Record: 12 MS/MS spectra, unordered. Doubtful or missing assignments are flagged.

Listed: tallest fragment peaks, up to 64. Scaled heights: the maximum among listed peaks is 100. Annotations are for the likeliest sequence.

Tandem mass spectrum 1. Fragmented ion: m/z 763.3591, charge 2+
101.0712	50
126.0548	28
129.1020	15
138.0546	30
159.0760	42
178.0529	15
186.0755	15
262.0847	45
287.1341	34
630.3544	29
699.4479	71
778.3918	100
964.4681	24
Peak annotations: 778.3918 y8+ | 964.4681 y9+ +W | 159.0760 b2+ +TG | 287.1341 b3+ +Q | 129.1020 y1-H2O+ | 101.0712 Imm-Q
Interpretation: TGQSSTWPTTSGSTK
Assignment confidence: probable, 90%
Alternative assignments: n/a
Formula: C63H100N18O26 | Calculated monoisotopic mass: 1524.7056 Da | Backbone bonds with an ion: 4 of 14 | Source protein: Plasma protease C1 inhibitor (Serping1, Q6P734) | Cleavage: one end was not made by the enzyme

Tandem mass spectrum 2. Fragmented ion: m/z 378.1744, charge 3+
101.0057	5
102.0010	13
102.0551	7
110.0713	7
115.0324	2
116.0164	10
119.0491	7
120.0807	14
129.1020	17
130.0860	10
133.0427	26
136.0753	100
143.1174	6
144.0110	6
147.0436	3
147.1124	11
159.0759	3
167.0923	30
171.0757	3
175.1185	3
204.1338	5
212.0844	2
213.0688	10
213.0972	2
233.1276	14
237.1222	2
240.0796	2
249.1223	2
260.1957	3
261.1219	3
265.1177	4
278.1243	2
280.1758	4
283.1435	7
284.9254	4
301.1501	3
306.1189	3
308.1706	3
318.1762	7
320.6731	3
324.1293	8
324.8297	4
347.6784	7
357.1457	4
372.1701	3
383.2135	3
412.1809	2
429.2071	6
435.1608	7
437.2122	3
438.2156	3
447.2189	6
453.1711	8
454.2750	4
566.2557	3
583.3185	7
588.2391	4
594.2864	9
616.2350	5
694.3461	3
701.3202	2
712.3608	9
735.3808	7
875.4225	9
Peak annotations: 147.1124 y1+ +K | 260.1957 y2+ +I | 454.2750 y3+ +H(cam) | 583.3185 y4+ +E | 712.3608 y5+ +E | 875.4225 y6+ +Y | 438.2156 y6++ | 324.8297 y7+++ +P | 129.1020 y1-H2O+ | 130.0860 y1-NH3+ | 694.3461 y5-H2O+ | 347.6784 y5-H2O++ | 429.2071 y6-H2O++ | 240.0796 b2-H2O+ | 133.0427 a1+ | 372.1701 parent-H2O+++ | 233.1276 internal-PY-CO | 261.1219 internal-PY | 280.1758 internal-H(cam)I-CO | 306.1189 internal-EH(cam)-H2O | 308.1706 internal-H(cam)I | 324.1293 internal-EH(cam) | 435.1608 internal-EEH(cam)-H2O | 437.2122 internal-EH(cam)I | 453.1711 internal-EEH(cam) | 566.2557 internal-EEH(cam)I | 616.2350 internal-YEEH(cam) | 102.0551 Imm-E | 110.0713 Imm-H | 136.0753 Imm-Y
Interpretation: C(cam)PYEEH(cam)IK
Assignment confidence: favoured, 75%
Alternative assignments: something unlisted (outside chance, 25%)

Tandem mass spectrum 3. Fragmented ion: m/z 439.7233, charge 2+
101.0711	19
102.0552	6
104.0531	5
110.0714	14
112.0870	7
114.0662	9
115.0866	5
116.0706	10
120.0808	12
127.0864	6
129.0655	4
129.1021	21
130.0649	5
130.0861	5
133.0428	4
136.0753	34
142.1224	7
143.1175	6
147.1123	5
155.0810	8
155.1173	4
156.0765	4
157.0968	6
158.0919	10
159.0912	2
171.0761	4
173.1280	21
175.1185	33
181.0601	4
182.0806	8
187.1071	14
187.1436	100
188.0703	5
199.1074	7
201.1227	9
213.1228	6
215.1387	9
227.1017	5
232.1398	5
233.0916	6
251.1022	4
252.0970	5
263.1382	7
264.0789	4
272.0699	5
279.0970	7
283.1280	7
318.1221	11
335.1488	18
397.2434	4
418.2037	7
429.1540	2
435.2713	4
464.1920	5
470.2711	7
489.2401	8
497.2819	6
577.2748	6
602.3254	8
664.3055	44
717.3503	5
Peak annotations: 175.1185 y1+ +R | 335.1488 y2+ +C(cam) | 464.1920 y3+ +E | 577.2748 y4+ +I | 664.3055 y5+ +S | 215.1387 b2+ +TI | 158.0919 y1-NH3+ | 318.1221 y2-NH3+ | 397.2434 b4-H2O+ | 187.1436 a2+ | 102.0552 Imm-E | 112.0870 Imm-R-NH3 | 133.0428 Imm-C(cam)
Interpretation: TISIEC(cam)R
Assignment confidence: favoured, 65%
Alternative assignments: TVTIEC(cam)R (outside chance, 30%)

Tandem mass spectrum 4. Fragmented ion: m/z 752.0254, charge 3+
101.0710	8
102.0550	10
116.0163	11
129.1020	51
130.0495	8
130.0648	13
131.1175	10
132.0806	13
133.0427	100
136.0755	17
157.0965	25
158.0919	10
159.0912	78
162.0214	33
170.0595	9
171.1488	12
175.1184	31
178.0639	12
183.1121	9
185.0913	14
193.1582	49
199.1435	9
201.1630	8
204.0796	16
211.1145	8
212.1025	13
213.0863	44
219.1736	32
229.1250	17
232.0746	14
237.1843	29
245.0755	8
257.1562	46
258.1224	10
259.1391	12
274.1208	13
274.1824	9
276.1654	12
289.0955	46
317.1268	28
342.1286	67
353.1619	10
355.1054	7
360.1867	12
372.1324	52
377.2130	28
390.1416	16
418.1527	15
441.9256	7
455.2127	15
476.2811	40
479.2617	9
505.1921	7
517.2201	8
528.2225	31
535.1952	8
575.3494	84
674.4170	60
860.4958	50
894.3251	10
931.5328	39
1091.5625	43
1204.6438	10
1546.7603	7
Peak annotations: 175.1184 y1+ +R | 276.1654 y2+ +T | 377.2130 y3+ +T | 476.2811 y4+ +V | 575.3494 y5+ +V | 674.4170 y6+ +V | 860.4958 y7+ +W | 931.5328 y8+ +A | 1091.5625 y9+ +C(cam) | 1204.6438 y10+ +I | 157.0965 b1+ +(carb)-I | 317.1268 b2+ +C(cam) | 158.0919 y1-NH3+ | 259.1391 y2-NH3+ | 360.1867 y3-NH3+ | 528.2225 b4-H2O+ | 129.1020 a1+ | 171.1488 internal-VV-CO | 185.0913 internal-PD-CO | 199.1435 internal-VV | 204.0796 internal-C(cam)A-CO | 213.0863 internal-PD | 232.0746 internal-C(cam)A | 245.0755 internal-DE | 258.1224 internal-AW | 274.1208 internal-IC(cam) | 289.0955 internal-C(cam)Q | 342.1286 internal-PDE | 372.1324 internal-C(cam)QT-H2O | 390.1416 internal-C(cam)QT | 418.1527 internal-C(cam)AW | 455.2127 internal-PDEI | 505.1921 internal-YPDE | 517.2201 internal-C(cam)AWV | 101.0710 Imm-Q | 102.0550 Imm-E | 133.0427 Imm-C(cam) | 136.0755 Imm-Y | 159.0912 Imm-W
Interpretation: (carb)-IC(cam)QTYPDEIC(cam)AWVVVTTR
Assignment confidence: probable, 85%
Alternative assignments: something unlisted (outside chance, 15%)
Formula: C98H152N26O31S2 | Calculated monoisotopic mass: 2253.0558 Da | Backbone bonds with an ion: 12 of 17

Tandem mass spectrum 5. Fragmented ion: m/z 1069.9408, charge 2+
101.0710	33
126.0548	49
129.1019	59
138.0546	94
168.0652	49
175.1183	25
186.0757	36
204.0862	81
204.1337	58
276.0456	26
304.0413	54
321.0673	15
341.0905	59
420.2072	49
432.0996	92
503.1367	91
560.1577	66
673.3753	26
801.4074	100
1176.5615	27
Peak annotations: 204.1337 y2+ +GK | 420.2072 y4+ +SE | 801.4074 y8+ | 1176.5615 y11+ +C(cam)SK | 304.0413 b2+ +C(pyrocam)C(cam) | 432.0996 b3+ +Q | 503.1367 b4+ +A | 560.1577 b5+ +G | 129.1019 y1-H2O+ | 276.0456 a2+ | 101.0710 Imm-Q
Interpretation: C(pyrocam)C(cam)QAGC(cam)GSVC(cam)SKPNGLSEGK
Assignment confidence: uncertain, 40%
Alternative assignments: something unlisted (uncertain, 60%)

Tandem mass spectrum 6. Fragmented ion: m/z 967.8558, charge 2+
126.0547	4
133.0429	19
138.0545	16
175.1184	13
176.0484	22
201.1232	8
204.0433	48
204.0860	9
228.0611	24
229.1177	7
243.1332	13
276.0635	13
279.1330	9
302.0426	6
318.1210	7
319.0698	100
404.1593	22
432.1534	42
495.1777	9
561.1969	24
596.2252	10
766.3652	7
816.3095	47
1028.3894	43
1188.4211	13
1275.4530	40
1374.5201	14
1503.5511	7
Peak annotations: 175.1184 y1+ +R | 495.1777 y3+ +C(cam)C(cam) | 596.2252 y4+ +T | 816.3095 y6+ +GY | 1028.3894 y8+ +PD | 1188.4211 y9+ +C(cam) | 1275.4530 y10+ +S | 1374.5201 y11+ +V | 1503.5511 y12+ +E | 204.0433 b1+ +(carb)-C(cam) | 319.0698 b2+ +D | 432.1534 b3+ +L | 561.1969 b4+ +E | 318.1210 y2-NH3+ | 176.0484 a1+ | 404.1593 a3+ | 201.1232 internal-DL-CO | 229.1177 internal-DL | 243.1332 internal-LE | 133.0429 Imm-C(cam)
Interpretation: (carb)-C(cam)DLEVSC(cam)PDGYTC(cam)C(cam)R
Assignment confidence: probable, 90%
Alternative assignments: n/a
Formula: C74H115N23O30S4 | Calculated monoisotopic mass: 1933.7063 Da | Backbone bonds with an ion: 11 of 14 | Source protein: Progranulin (Grn, P23785)

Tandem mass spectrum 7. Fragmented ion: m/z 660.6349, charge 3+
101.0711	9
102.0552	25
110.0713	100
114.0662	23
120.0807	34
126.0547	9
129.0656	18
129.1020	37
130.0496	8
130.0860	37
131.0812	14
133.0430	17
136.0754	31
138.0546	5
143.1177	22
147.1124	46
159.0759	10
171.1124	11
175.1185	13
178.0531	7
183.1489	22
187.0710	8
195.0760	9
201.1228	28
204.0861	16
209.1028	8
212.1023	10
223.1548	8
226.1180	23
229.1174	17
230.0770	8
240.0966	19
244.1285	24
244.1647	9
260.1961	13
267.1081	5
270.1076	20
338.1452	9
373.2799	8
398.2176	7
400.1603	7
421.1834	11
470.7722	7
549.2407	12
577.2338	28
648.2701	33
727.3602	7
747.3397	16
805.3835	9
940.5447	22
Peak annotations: 147.1124 y1+ +K | 260.1961 y2+ +L | 373.2799 y3+ +I | 240.0966 b2+ +QQ(-nh3) | 577.2338 b5+ +AEH | 648.2701 b6+ +A | 747.3397 b7+ +V | 129.1020 y1-H2O+ | 130.0860 y1-NH3+ | 101.0711 a1+ | 212.1023 a2+ | 549.2407 a5+ | 338.1452 internal-AEH | 398.2176 internal-FHI | 400.1603 internal-DFH | 102.0552 Imm-E | 110.0713 Imm-H | 120.0807 Imm-F | 133.0430 Imm-C(cam)
Interpretation: QQ(-nh3)AEHAVEGDC(cam)DFHILK
Assignment confidence: outside chance, 25%
Alternative assignments: Q(-nh3)QAEHAVEGDC(cam)DFHILK (outside chance, 10%); something unlisted (favoured, 65%)

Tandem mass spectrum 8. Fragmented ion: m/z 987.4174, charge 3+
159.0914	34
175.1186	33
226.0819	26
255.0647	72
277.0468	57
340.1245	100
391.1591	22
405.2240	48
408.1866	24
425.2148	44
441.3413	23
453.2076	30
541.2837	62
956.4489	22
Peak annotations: 175.1186 y1+ +R | 541.2837 y5+ | 956.4489 y9+ | 226.0819 b2-NH3+ | 340.1245 b3-NH3+ | 453.2076 b4-NH3+ | 159.0914 Imm-W
Interpretation: QNNIC(cam)FDN(-nh3)WWVDEYHTQADHSAAR
Assignment confidence: outside chance, 15%
Alternative assignments: QNN(-nh3)IC(cam)FDNWWVDEYHTQADHSAAR (outside chance, 10%); QN(-nh3)NIC(cam)FDNWWVDEYHTQADHSAAR (outside chance, 5%); something unlisted (favoured, 70%)

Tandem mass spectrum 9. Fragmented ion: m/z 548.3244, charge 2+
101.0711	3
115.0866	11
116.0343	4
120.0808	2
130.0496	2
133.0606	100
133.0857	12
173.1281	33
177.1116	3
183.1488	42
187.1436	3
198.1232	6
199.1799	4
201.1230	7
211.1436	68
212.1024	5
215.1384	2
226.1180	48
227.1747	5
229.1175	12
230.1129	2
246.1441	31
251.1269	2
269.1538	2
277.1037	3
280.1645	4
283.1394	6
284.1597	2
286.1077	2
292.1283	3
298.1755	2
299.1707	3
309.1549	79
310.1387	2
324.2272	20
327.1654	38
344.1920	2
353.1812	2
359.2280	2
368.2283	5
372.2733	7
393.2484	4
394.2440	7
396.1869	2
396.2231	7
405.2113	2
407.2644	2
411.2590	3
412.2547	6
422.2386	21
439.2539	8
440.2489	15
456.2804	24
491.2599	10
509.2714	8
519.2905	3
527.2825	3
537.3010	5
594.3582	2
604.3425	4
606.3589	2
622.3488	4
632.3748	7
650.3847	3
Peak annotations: 133.0606 y1+ +N | 246.1441 y2+ +L | 359.2280 y3+ +L | 456.2804 y4+ +P | 201.1230 b2+ +SL | 298.1755 b3+ +P | 527.2825 b5+ +QT | 116.0343 y1-NH3+ | 229.1175 y2-NH3+ | 439.2539 y4-NH3+ | 280.1645 b3-H2O+ | 509.2714 b5-H2O+ | 622.3488 b6-H2O+ | 173.1281 a2+ | 309.1549 internal-PQT-H2O | 324.2272 internal-IPL | 327.1654 internal-PQT | 440.2489 internal-LPQT | 537.3010 internal-PQTIP | 650.3847 internal-PQTIPL | 101.0711 Imm-Q
Interpretation: SLPQTIPLLN
Assignment confidence: secure, 99%
Alternative assignments: n/a
Formula: C50H86N12O15 | Calculated monoisotopic mass: 1094.6336 Da | Backbone bonds with an ion: 7 of 9 | Source protein: Serine protease inhibitor A3K (Serpina3k, P05545) | Cleavage: one end was not made by the enzyme

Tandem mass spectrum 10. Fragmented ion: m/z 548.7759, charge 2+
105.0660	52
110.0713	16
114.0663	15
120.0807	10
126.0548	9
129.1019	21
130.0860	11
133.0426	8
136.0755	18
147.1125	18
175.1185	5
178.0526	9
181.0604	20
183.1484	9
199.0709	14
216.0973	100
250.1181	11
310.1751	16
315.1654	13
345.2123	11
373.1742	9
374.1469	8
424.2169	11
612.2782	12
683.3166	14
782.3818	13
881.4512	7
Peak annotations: 147.1125 y1+ +K | 310.1751 y2+ +Y | 424.2169 y3+ +N | 612.2782 y5+ +GM | 683.3166 y6+ +A | 782.3818 y7+ +V | 881.4512 y8+ +V | 216.0973 b2+ +SQ | 315.1654 b3+ +V | 129.1019 y1-H2O+ | 130.0860 y1-NH3+ | 199.0709 b2-NH3+ | 374.1469 internal-AGMN | 136.0755 Imm-Y
Interpretation: SQVVAGMNYK
Assignment confidence: secure, 99%
Alternative assignments: n/a
Formula: C47H77N13O15S | Calculated monoisotopic mass: 1095.5383 Da | Backbone bonds with an ion: 7 of 9 | Cleavage: one end was not made by the enzyme

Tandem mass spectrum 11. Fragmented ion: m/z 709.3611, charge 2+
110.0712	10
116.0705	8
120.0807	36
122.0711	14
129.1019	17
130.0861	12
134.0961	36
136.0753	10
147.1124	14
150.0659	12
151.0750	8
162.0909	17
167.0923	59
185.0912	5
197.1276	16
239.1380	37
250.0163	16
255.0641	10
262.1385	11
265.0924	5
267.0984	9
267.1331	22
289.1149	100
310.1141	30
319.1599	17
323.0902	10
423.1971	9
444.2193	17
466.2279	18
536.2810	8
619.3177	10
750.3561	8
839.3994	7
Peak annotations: 147.1124 y1+ +K | 262.1385 y2+ +D | 319.1599 y3+ +G | 466.2279 y4+ +F | 310.1141 b2+ +H(cam)D | 423.1971 b3+ +L | 536.2810 b4+ +L | 839.3994 b7+ +TMA | 129.1019 y1-H2O+ | 130.0861 y1-NH3+ | 619.3177 b5-H2O+ | 750.3561 b6-H2O+ | 167.0923 a1+ | 110.0712 Imm-H | 120.0807 Imm-F
Interpretation: H(cam)DLLTMAIFGDK
Assignment confidence: outside chance, 30%
Alternative assignments: (cam)-HDLLTMAIFGDK (outside chance, 30%); HD(cam)LLTMAIFGDK (outside chance, 10%); something unlisted (outside chance, 30%)

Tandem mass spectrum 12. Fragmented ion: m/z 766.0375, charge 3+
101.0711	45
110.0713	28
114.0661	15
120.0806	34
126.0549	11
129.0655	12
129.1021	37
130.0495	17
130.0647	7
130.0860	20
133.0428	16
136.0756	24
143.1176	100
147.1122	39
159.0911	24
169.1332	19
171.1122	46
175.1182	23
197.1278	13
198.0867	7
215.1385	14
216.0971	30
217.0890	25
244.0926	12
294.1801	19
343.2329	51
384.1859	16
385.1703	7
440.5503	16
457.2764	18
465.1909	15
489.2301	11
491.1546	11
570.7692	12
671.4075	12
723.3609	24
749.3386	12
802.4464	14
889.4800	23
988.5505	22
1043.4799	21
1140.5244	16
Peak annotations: 147.1122 y1+ +K | 343.2329 y3+ +PV | 457.2764 y4+ +N | 671.4075 y6+ +TL | 802.4464 y7+ +M | 889.4800 y8+ +S | 988.5505 y9+ +V | 216.0971 b2+ +QS | 489.2301 b5+ +SVS | 129.1021 y1-H2O+ | 130.0860 y1-NH3+ | 198.0867 b2-H2O+ | 384.1859 b4-H2O+ | 385.1703 b4-NH3+ | 101.0711 a1+ | 491.1546 internal-SC(cam)DQ | 133.0428 Imm-C(cam)
Interpretation: QSSVSC(cam)DQSSQIVSMTLNPVK as its M+1 isotope
Assignment confidence: probable, 90%
Alternative assignments: n/a
Formula: C93H159N27O36S2 | Calculated monoisotopic mass: 2294.0882 Da | Backbone bonds with an ion: 9 of 20 | Source protein: Polymeric immunoglobulin receptor (Pigr, P15083)

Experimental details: Sampled organism(s): Rattus norvegicus. Scent marks, urine or clitoral gland extracts diluted in 25 mM ammonium bicarbonate, in-solution trypsin digestion; nanoLC C18 (50 cm) 3-40% acetonitrile gradient, Q Exactive or Q Exactive HF, DDA top-10 HCD, label-free quantification. Proteolytic enzyme: trypsin.